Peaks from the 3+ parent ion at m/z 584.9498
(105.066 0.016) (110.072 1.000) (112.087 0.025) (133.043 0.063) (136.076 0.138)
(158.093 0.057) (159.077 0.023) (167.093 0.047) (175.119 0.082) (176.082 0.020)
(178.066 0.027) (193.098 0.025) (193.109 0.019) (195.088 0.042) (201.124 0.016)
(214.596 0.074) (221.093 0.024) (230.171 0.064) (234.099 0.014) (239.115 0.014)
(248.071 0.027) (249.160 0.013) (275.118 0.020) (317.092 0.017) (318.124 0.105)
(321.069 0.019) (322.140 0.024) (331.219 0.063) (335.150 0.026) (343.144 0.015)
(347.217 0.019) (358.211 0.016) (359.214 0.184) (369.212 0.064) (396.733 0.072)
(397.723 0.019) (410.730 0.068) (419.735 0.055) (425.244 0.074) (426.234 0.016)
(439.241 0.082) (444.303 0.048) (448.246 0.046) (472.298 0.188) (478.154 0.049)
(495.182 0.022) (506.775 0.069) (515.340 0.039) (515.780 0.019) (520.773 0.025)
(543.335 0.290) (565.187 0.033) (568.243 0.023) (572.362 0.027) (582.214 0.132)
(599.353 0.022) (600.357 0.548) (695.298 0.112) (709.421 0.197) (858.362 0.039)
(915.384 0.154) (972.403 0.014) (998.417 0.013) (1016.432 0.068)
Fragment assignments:
| m/z | ion |
|---|---|
| 110.07 | imm H |
| 112.09 | imm R-NH3 |
| 133.04 | imm C(cam) |
| 136.08 | imm Y |
| 158.09 | y(1)-NH3 |
| 159.08 | TG internal |
| 167.09 | GH-CO internal |
| 175.12 | y(1) |
| 193.10 | GY-CO internal |
| 195.09 | GH internal |
| 201.12 | LS internal |
| 221.09 | GY internal |
| 230.17 | whole tag |
| 239.12 | HT internal |
| 248.07 | SC(+57.02) internal |
| 318.12 | y(2)-NH3 |
| 321.07 | C(+57.02)C(+57.02) internal |
| 322.14 | TGY internal |
| 331.22 | a(1) |
| 335.15 | y(2) |
| 359.21 | b(1) |
| 369.21 | b(5)^2 |
| 410.73 | b(6)-H2O^2 |
| 419.74 | b(6)^2 |
| 439.24 | b(7)-H2O^2 |
| 444.30 | a(2) |
| 448.25 | b(7)^2 |
| 472.30 | b(2) |
| 478.15 | y(3)-NH3 |
| 495.18 | y(3) |
| 515.34 | a(3) |
| 520.77 | b(8)-H2O^2 |
| 543.34 | b(3) |
| 565.19 | y(4)-NH3 |
| 568.24 | y(9)-H2O^2 |
| 572.36 | a(4) |
| 582.21 | y(4) |
| 600.36 | b(4) |
| 695.30 | y(5) |
| 858.36 | y(6) |
| 915.38 | y(7) |
| 998.42 | y(8)-H2O |
| 1016.43 | y(8) |
Peptide: (+229.16)-ELAGHTGYLSC(+57.02)C(+57.02)R
Assignment confidence: secure
Molecular formula: C70[13C]4H118N21[15N]O23S2; Error: -0.6 ppm; Cleavages seen: 12 of 12; Source protein: Guanine nucleotide-binding protein G(I)/G(S)/G(T) subunit beta-1 (GNB1, P62873); Protein positions: 138-150; Organism: Homo sapiens; Observed mass: 1751.828 Da; Order taken from the database: none

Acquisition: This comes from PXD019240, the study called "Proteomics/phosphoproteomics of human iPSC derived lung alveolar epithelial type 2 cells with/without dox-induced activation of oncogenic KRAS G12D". Derived from Homo sapiens. Experimental condition: strain: iPSC line with NKX2-1 GFP and SFTPC tdTomato reporters; material: iPSC-derived alveolar epithelial type 2 cells; genotype: doxycycline-inducible KRAS G12D in AAVS1; extract: whole proteome; tmt mix: doxycycline vs vehicle. The proteins underwent trypsin digestion. Acquisition instrument: Q Exactive HF-X. Fragment m/z values are singly charged equivalents where a charge could be assigned, and as recorded otherwise.